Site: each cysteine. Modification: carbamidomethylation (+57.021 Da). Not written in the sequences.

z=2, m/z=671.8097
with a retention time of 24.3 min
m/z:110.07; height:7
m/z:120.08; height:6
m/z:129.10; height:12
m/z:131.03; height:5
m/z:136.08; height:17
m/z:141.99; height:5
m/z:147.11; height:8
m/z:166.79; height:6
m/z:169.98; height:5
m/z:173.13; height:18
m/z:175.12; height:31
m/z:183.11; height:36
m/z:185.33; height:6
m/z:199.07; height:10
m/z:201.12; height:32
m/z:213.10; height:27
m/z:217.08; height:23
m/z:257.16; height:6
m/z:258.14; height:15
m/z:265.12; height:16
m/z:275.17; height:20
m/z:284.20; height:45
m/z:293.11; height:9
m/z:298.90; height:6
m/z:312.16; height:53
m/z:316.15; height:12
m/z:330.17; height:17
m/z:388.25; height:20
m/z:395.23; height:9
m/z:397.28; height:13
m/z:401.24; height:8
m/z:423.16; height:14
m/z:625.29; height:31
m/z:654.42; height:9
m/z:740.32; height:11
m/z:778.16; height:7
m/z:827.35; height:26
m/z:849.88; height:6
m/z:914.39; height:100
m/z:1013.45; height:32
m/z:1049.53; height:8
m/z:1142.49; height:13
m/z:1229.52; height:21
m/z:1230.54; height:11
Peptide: ISEVSSDSFTDR - very high
Chemical formula: C55H87N15O24; Calculated mass: 1341.6048 Da; Precursor mass error: +0.0 ppm; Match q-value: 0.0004; Neutral mass: 1341.605 Da
Annotated peaks: 120.08 [F immonium], 173.13 [a2], 175.12 [y1], 183.11 [b2-H2O], 199.07 [int. SE-H2O], 201.12 [b2], 217.08 [int. SE], 312.16 [b3-H2O], 316.15 [int. SEV], 330.17 [b3], 625.29 [y5], 740.32 [y6], 827.35 [y7], 914.39 [y8], 1013.45 [y9], 1142.49 [y10], 1229.52 [y11]

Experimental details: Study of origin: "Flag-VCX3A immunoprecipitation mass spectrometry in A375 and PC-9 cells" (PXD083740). Sample origin: Homo sapiens. Recorded for this sample: material: nuclear extract; genotype: doxycycline-inducible 3xFlag-VCX3A; extract: anti-Flag immunoprecipitate. Cleavage enzyme: trypsin. Run on Q Exactive HF, fragmented with HCD.